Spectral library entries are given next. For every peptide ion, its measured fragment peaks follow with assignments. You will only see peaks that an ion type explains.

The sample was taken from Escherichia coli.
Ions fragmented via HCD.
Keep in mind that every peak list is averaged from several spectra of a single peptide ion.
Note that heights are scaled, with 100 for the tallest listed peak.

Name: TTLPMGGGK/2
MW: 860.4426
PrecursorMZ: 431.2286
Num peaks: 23
70.066 18 Imm-P
74.061 18 a1
84.081 14 Imm-K-NH3
86.097 100 Imm-L/I
104.053 14 Imm-M
129.102 12 y1-H2O
130.086 29 y1-NH3
147.113 7 y1
175.108 35 a2
185.092 40 b2-H2O
186.124 3 y2-H2O
201.106 4 int PM-CO
203.103 29 b2
204.134 7 y2
229.100 4 int PM
261.156 5 y3
273.638 7 y6^2
298.176 11 b3-H2O
318.177 23 y4
343.143 3 int PMGG
449.217 10 y5
546.270 39 y6
659.353 4 y7
Probability correct: 99%

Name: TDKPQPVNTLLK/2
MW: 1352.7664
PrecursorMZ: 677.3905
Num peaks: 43
101.072 2 Imm-Q
129.103 100 y1-H2O
130.087 7 y1-NH3
147.113 13 y1
169.134 2 int PV-CO
189.088 2 a2
197.129 2 int PV
216.099 2 int NT
217.083 4 b2
242.187 2 y2-H2O
244.130 13 int DK
260.198 9 y2
311.172 4 int PVN
327.167 7 b3-H2O
345.178 4 b3
354.216 1 int KPQ
373.282 2 y3
412.221 3 int PVNT
422.242 3 int PQPV
442.231 2 b4
474.331 2 y4
482.250 2 b9-H2O^2
491.256 3 b9^2
496.795 1 y9-NH3^2
505.308 6 y9^2
525.305 4 int PVNTL
536.285 2 int PQPVN
569.355 13 y10^2
570.288 4 b5
588.374 4 y5
637.333 2 int PQPVNT
638.393 3 int PVNTLL
668.389 3 p-H2O^2
784.495 36 y7
895.529 4 y8-NH3
912.555 2 y8
963.493 2 b9-H2O
981.500 3 b9
991.598 3 y9-H2O
992.588 3 y9-NH3
1009.606 49 y9
1094.588 4 b10
1207.675 2 b11
Probability correct: 99%